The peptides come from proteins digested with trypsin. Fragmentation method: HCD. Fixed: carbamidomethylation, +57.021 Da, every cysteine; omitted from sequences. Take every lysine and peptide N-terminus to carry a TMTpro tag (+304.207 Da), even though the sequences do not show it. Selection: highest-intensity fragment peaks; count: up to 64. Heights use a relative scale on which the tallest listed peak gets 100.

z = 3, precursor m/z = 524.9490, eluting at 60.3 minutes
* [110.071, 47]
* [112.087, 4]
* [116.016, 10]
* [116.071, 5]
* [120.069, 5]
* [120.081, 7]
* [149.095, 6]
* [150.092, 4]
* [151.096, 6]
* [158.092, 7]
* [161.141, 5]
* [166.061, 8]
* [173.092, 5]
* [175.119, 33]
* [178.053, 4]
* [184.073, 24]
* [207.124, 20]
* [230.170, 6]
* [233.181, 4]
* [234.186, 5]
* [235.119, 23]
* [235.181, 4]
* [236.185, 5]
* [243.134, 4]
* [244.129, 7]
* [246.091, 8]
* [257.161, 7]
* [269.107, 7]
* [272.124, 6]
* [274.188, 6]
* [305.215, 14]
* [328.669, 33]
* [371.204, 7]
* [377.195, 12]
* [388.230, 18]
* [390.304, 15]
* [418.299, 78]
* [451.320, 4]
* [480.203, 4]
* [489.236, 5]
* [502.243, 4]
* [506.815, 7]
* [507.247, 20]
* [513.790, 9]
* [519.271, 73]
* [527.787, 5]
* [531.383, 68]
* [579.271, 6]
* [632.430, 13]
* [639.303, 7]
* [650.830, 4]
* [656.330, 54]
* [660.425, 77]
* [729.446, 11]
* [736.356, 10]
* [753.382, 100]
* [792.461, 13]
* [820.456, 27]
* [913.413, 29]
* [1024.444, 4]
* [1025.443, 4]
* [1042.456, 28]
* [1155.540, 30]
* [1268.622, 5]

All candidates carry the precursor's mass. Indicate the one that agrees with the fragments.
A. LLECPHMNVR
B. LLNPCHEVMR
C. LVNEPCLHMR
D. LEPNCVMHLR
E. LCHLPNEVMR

Candidate A, LLECPHMNVR. Matching the b and y ions to the spectrum gives 16 for A, 5 for B, 3 for C, 3 for D and 3 for E.

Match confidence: very strong
Labelled peaks:
- immonium H, 110.071
- immonium R-17, 112.087
- y1-17, 158.092
- y1, 175.119
- int(PH-28), 207.124
- int(PH), 235.119
- int(LE), 243.134
- int(MN), 246.091
- y2-17, 257.161
- int(HM), 269.107
- y2, 274.188
- intact tag, 305.215
- y5^2, 328.669
- y3-17, 371.204
- y6^2, 377.195
- y3, 388.230
- a1, 390.304
- b1, 418.299
- int(PHMN), 480.203
- y4-17, 502.243
- y4, 519.271
- b6^2, 527.787
- b2, 531.383
- int(PHMNV), 579.271
- a3, 632.430
- y5-17, 639.303
- y5, 656.330
- b3, 660.425
- y6-17, 736.356
- y6, 753.382
- a4, 792.461
- b4, 820.456
- y7, 913.413
- y8-18, 1024.444
- y8-18 13C, 1025.443
- y8, 1042.456
- y9, 1155.540